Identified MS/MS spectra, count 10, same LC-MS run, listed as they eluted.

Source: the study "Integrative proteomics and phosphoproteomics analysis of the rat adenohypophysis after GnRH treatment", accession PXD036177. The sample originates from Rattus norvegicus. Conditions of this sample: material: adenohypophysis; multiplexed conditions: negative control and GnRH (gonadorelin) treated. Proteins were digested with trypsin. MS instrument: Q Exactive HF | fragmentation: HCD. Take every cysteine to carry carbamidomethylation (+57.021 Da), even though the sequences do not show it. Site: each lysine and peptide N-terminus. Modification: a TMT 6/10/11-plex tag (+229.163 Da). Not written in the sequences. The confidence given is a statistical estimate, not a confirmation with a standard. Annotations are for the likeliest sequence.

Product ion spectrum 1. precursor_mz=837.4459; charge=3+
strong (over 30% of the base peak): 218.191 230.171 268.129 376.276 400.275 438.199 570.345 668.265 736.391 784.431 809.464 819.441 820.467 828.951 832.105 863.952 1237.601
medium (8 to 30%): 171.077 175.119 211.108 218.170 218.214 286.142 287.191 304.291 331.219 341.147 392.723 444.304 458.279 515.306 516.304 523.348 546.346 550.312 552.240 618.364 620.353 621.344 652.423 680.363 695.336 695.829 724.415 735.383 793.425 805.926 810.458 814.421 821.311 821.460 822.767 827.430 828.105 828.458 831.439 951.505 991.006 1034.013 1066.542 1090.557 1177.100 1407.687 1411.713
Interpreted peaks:
| m/z | ion |
|---|---|
| 175.119 | y1+ |
| 784.431 | y8+ |
| 392.723 | y8++ |
| 1411.713 | y15+ |
| 1034.013 | y21++ |
| 331.219 | b1+ |
| 444.304 | b2+ |
| 618.364 | b4+ |
| 550.312 | b8++ |
| 735.383 | b12++ |
| 814.421 | b14++ |
| 863.952 | b15++ |
| 1090.557 | b20++ |
| 831.439 | precursor-H2O+++ |
| 230.171 | whole tag |
Proposed sequence: TLSSPNNRPSGEASVPPTSAVGR, probable, 90%

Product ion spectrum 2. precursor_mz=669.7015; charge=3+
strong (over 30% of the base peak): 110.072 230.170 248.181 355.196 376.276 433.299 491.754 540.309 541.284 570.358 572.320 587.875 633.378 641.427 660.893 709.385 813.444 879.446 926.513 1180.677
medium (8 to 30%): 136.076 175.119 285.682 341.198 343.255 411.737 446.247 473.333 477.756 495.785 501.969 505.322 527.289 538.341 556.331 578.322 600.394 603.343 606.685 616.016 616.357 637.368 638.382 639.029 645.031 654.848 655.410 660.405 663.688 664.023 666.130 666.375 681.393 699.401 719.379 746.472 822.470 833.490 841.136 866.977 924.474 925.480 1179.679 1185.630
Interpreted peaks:
| m/z | ion |
|---|---|
| 376.276 | y1+ |
| 433.299 | y2+ |
| 570.358 | y3+ |
| 285.682 | y3++ |
| 699.401 | y4+ |
| 813.444 | y5+ |
| 1185.630 | y8+ |
| 572.320 | b3+ |
| 709.385 | b4+ |
| 355.196 | b4++ |
| 822.470 | b5+ |
| 411.737 | b5++ |
| 491.754 | b6++ |
| 541.284 | b7++ |
| 654.848 | b9++ |
| 719.379 | b10++ |
| 681.393 | y4-H2O+ |
| 341.198 | y4-H2O++ |
| 664.023 | precursor-NH3+++ |
| 110.072 | immonium H |
| 230.170 | whole tag |
Proposed sequence: DLNHICVINEHGK, confident, 98%

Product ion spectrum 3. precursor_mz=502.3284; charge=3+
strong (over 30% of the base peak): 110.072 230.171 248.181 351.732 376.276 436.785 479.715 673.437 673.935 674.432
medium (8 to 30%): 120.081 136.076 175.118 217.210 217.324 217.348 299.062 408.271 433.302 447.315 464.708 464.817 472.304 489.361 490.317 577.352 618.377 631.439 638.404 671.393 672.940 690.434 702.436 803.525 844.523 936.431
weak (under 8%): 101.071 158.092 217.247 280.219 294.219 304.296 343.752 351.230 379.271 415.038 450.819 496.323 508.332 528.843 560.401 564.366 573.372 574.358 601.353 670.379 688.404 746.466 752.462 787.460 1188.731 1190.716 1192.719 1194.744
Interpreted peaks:
| m/z | ion |
|---|---|
| 376.276 | y1+ |
| 490.317 | y2+ |
| 577.352 | y3+ |
| 690.434 | y4+ |
| 803.525 | y5+ |
| 294.219 | b1++ |
| 351.732 | b2++ |
| 408.271 | b3++ |
| 464.817 | b4++ |
| 508.332 | b5++ |
| 496.323 | precursor-H2O+++ |
| 230.171 | whole tag |
Proposed sequence: KDLLSNK, confident, 99%

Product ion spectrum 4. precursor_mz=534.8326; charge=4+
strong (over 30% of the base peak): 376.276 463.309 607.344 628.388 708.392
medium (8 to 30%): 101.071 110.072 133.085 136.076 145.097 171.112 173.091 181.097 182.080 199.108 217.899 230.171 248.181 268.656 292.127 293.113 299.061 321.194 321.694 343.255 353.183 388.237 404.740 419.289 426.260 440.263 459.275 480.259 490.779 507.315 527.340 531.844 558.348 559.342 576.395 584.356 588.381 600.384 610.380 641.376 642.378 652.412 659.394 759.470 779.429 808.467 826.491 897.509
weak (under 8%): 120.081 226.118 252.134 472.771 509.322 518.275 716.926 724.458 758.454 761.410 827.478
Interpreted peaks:
| m/z | ion |
|---|---|
| 376.276 | y1+ |
| 463.309 | y2+ |
| 576.395 | y3+ |
| 419.289 | b3++ |
| 531.844 | b5++ |
| 588.381 | b6++ |
| 652.412 | b7++ |
| 716.926 | b8++ |
| 472.771 | y6-NH3++ |
| 641.376 | y9-H2O++ |
| 101.071 | immonium Q |
| 110.072 | immonium H |
| 230.171 | whole tag |
Proposed sequence: KHIPQLQEQLSK, confident, 99%

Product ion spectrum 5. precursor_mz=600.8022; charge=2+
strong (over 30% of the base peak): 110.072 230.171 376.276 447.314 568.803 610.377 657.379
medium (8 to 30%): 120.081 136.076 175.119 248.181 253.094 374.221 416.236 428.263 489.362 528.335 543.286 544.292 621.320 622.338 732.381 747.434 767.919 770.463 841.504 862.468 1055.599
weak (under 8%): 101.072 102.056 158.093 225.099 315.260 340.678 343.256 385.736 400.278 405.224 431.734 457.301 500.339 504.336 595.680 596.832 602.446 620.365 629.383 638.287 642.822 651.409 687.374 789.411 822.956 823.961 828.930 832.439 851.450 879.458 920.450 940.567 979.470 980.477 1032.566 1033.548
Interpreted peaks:
| m/z | ion |
|---|---|
| 175.119 | y1+ |
| 343.256 | b1+ |
| 732.381 | b4+ |
| 879.458 | b5+ |
| 158.093 | y1-NH3+ |
| 405.224 | y3-CH4SO+ |
| 315.260 | a1+ |
| 851.450 | a5+ |
| 568.803 | precursor-CH4SO++ |
| 102.056 | immonium E |
| 120.081 | immonium F |
| 230.171 | whole tag |
Proposed sequence: IMEEFM[Oxidation]R, probable, 90%

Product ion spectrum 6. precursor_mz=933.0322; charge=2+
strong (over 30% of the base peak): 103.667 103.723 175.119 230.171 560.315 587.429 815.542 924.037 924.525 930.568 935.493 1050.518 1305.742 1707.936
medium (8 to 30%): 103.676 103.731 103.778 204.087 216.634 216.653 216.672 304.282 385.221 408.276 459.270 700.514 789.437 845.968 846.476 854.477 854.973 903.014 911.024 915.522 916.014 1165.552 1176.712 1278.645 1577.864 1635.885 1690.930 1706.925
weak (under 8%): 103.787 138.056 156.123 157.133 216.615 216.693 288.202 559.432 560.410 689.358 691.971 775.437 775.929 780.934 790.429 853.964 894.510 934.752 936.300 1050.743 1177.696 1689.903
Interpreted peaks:
| m/z | ion |
|---|---|
| 175.119 | y1+ |
| 288.202 | y2+ |
| 459.270 | y4+ |
| 560.315 | y5+ |
| 689.358 | y6+ |
| 935.493 | y8+ |
| 1050.518 | y9+ |
| 1165.552 | y10+ |
| 1278.645 | y11+ |
| 587.429 | b1+ |
| 700.514 | b2+ |
| 815.542 | b3+ |
| 930.568 | b4+ |
| 1176.712 | b6+ |
| 1305.742 | b7+ |
| 1577.864 | b10+ |
| 789.437 | b10++ |
| 1690.930 | b11+ |
| 845.968 | b11++ |
| 385.221 | y3-NH3+ |
| 780.934 | b10-NH3++ |
| 559.432 | a1+ |
| 924.037 | precursor-H2O++ |
| 924.525 | precursor-NH3++ |
| 230.171 | whole tag |
| 846.476 | b11++ M+1 |
Proposed sequence: KLDDFVETGNIR, confident, 99%

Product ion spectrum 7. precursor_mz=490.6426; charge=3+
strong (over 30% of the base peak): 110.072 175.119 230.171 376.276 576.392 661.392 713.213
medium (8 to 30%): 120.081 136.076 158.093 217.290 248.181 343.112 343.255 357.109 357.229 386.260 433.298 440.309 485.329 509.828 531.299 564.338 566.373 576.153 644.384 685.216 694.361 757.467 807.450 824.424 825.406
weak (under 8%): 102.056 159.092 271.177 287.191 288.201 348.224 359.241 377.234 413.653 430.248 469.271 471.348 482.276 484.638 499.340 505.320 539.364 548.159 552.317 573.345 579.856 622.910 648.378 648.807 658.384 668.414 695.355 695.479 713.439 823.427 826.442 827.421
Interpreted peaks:
| m/z | ion |
|---|---|
| 376.276 | y1+ |
| 576.392 | y3+ |
| 357.229 | y4++ |
| 564.338 | y8++ |
| 343.255 | b1+ |
| 573.345 | b3+ |
| 644.384 | b4+ |
| 757.467 | b5+ |
| 471.348 | y2-H2O+ |
| 348.224 | y4-H2O++ |
| 482.276 | b7-H2O++ |
| 484.638 | precursor-H2O+++ |
| 102.056 | immonium E |
| 110.072 | immonium H |
| 230.171 | whole tag |
Proposed sequence: ITEALHSIK, confident, 99%

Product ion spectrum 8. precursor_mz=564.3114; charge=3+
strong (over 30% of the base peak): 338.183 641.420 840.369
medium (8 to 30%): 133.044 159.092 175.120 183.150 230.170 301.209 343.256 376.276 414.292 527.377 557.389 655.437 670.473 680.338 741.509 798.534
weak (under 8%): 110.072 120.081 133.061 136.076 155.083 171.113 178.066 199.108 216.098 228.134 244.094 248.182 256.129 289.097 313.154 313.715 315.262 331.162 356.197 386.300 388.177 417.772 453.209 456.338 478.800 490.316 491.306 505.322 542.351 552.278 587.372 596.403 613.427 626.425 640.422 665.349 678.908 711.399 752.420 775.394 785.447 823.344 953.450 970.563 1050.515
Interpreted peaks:
| m/z | ion |
|---|---|
| 175.120 | y1+ |
| 338.183 | y2+ |
| 453.209 | y3+ |
| 552.278 | y4+ |
| 680.338 | y5+ |
| 840.369 | y6+ |
| 953.450 | y7+ |
| 1050.515 | y8+ |
| 301.209 | b1+ |
| 414.292 | b2+ |
| 527.377 | b3+ |
| 641.420 | b4+ |
| 823.344 | y6-NH3+ |
| 386.300 | a2+ |
| 613.427 | a4+ |
| 228.134 | internal LN |
| 289.097 | internal CQ |
| 133.044 | immonium C(cam) |
| 136.076 | immonium Y |
| 230.170 | whole tag |
Proposed sequence: AILNPLCQVDYR, confident, 99%

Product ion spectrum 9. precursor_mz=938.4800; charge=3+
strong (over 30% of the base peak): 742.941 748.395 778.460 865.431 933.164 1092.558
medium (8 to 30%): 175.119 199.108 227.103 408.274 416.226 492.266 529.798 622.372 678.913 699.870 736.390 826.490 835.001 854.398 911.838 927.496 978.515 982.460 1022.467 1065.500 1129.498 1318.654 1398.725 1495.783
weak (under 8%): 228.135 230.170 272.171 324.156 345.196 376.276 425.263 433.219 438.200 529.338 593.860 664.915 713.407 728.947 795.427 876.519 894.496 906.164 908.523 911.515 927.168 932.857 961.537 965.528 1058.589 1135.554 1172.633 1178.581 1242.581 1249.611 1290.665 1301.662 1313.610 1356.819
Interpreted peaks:
| m/z | ion |
|---|---|
| 175.119 | y1+ |
| 425.263 | y3+ |
| 961.537 | y8+ |
| 1058.589 | y9+ |
| 529.798 | y9++ |
| 1172.633 | y11+ |
| 1398.725 | y13+ |
| 699.870 | y13++ |
| 1495.783 | y14+ |
| 748.395 | y14++ |
| 345.196 | b1+ |
| 492.266 | b2+ |
| 736.390 | b4+ |
| 865.431 | b5+ |
| 978.515 | b6+ |
| 1092.558 | b7+ |
| 1318.654 | b9+ |
| 1290.665 | a9+ |
| 199.108 | internal PE-CO |
| 227.103 | internal PE |
| 228.135 | internal LN |
| 324.156 | internal PEP |
| 438.200 | internal NPEP |
| 230.170 | whole tag |
Proposed sequence: DFPFELNPEPPEGGPPGPWVLHR, confident, 99%

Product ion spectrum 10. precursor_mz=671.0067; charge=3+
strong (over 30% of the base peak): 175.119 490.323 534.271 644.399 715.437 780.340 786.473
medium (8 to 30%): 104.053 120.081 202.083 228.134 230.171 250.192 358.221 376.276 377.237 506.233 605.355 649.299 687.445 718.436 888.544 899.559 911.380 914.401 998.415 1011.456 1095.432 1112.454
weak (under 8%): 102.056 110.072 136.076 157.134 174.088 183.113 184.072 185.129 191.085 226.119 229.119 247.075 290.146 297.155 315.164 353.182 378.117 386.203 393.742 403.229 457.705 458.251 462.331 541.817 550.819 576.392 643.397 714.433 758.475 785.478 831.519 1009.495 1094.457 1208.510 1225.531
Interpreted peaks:
| m/z | ion |
|---|---|
| 175.119 | y1+ |
| 290.146 | y2+ |
| 403.229 | y3+ |
| 534.271 | y4+ |
| 649.299 | y5+ |
| 780.340 | y6+ |
| 911.380 | y7+ |
| 998.415 | y8+ |
| 1112.454 | y9+ |
| 1225.531 | y10+ |
| 377.237 | b1+ |
| 490.323 | b2+ |
| 644.399 | b4+ |
| 715.437 | b5+ |
| 786.473 | b6+ |
| 899.559 | b7+ |
| 386.203 | y3-NH3+ |
| 1095.432 | y9-NH3+ |
| 1208.510 | y10-NH3+ |
| 462.331 | a2+ |
| 687.445 | a5+ |
| 758.475 | a6+ |
| 157.134 | internal AL-CO |
| 174.088 | internal NS-CO |
| 184.072 | internal NS-H2O |
| 185.129 | internal AL |
| 202.083 | internal NS |
| 226.119 | internal PGA |
| 228.134 | internal LN |
| 229.119 | internal LD |
| 247.075 | internal MD |
| 297.155 | internal PGAA |
| 315.164 | internal LNS |
| 378.117 | internal MMD |
| 104.053 | immonium M |
| 120.081 | immonium F |
| 230.171 | whole tag |
Proposed sequence: FIPGAALNSMMDMLDR, confident, 99%
Likely co-fragmented peptide: IFDLIGLPPEDDWPR [z=3] - y3+ 458.251, b4+ 718.436, b5+ 831.519, b6+ 888.544, y7+ 914.401, y8+ 1011.456